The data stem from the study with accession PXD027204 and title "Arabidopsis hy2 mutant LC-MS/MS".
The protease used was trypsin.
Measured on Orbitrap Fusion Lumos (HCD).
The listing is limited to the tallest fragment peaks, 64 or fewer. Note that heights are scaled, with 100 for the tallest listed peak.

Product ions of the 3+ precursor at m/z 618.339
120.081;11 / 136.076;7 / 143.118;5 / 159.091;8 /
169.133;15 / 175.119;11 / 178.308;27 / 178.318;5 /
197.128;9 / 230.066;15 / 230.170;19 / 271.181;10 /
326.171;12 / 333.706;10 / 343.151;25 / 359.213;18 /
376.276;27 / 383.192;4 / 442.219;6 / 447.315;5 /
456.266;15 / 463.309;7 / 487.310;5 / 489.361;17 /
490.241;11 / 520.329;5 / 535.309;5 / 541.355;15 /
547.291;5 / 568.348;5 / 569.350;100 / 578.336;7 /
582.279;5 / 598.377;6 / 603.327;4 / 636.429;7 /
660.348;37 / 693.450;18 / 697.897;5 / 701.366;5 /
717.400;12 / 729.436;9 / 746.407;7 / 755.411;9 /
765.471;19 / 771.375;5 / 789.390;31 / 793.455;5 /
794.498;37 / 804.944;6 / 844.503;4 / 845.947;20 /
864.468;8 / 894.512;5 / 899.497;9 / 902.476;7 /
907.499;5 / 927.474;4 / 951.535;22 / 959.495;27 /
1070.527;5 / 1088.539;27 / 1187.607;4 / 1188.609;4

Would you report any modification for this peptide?
Yes, modified as follows: a TMT 6/10/11-plex tag on the N-terminus.

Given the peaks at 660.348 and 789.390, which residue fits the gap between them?
The residue matching the gap of 129.042 is glutamate (E), residue mass 129.043.

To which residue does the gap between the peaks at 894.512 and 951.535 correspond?
The separation is 57.023, consistent with glycine (G) at residue mass 57.021.

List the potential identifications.
(tmt)-EPIPVEGLEGLWER
ID confidence: firm

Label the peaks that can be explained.
159.091 imm(W); 169.133 PV-CO internal; 175.119 y1; 197.128 PV internal; 230.170 intact tag; 326.171 PVE internal; 359.213 b1; 383.192 PVEG internal; 456.266 b2; 490.241 y3; 541.355 a3; 569.350 b3; 603.327 y4; 660.348 y5; 765.471 b5; 771.375 y6-H2O; 789.390 y6; 894.512 b6; 902.476 y7; 951.535 b7; 959.495 y8; 1070.527 y9-H2O; 1088.539 y9; 1187.607 y10; 1188.609 y10 iso1

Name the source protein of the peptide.
Monolignol oxidoreductase AtBBE-like 15 (MEE23, O64743), residues 386 to 399 (shared; other genes: 1).